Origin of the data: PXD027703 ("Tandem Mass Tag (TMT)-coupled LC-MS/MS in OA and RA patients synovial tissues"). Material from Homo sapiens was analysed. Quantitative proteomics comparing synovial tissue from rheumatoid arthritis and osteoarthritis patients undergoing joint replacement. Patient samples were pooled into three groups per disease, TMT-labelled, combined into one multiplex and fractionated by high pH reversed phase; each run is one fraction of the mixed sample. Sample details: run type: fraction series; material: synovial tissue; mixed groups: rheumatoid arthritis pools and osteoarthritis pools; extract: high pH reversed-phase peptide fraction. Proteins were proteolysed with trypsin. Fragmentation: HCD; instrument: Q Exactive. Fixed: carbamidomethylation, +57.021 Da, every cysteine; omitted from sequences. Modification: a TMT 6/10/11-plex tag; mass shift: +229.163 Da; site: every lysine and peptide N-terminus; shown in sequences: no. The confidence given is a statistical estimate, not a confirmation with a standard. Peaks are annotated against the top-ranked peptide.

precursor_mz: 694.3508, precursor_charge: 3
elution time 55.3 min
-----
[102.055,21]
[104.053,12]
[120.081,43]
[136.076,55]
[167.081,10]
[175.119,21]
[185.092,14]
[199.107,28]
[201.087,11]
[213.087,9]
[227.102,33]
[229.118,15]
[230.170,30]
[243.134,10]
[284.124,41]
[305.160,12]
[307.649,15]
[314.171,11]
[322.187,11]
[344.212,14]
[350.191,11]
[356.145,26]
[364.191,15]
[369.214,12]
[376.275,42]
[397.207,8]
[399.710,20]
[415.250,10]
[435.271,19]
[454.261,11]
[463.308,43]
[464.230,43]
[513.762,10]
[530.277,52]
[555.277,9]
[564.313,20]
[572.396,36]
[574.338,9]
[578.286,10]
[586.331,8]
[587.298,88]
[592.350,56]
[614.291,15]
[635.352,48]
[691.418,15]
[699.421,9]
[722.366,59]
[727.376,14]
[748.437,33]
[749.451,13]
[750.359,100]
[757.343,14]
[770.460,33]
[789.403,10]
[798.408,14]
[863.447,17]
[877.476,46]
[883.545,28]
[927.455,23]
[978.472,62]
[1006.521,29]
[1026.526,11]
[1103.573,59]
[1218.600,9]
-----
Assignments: 175.12 y1 | 322.19 y2 | 435.27 y3 | 564.31 y4 | 635.35 y5 | 748.44 y6 | 877.48 y7 | 1006.52 y8 | 1103.57 y9 | 1218.60 y10 | 344.21 b1 | 415.25 b2 | 530.28 b3 | 587.30 b4 | 750.36 b5 | 863.45 b6 | 978.47 b7 | 305.16 y2-NH3 | 722.37 a5 | 185.09 int. DP-CO | 199.11 int. PE-CO | 201.09 int. AE | 213.09 int. DP | 227.10 int. PE | 229.12 int. ID | 243.13 int. EL | 314.17 int. ELA | 356.15 int. PEE | 102.06 E immonium | 120.08 F immonium | 136.08 Y immonium | 230.17 whole tag
First choice: NADGYIDPEELAEIFR 99%
Modifications: only the fixed ones; Formula: C90[13C]4H142N21[15N]O31; Calculated monoisotopic mass: 2080.0316 Da; Intensity explained: 62%; Bond coverage: 15 of 15; Protein: Troponin C, skeletal muscle (TNNC2, P02585); Location: 106-121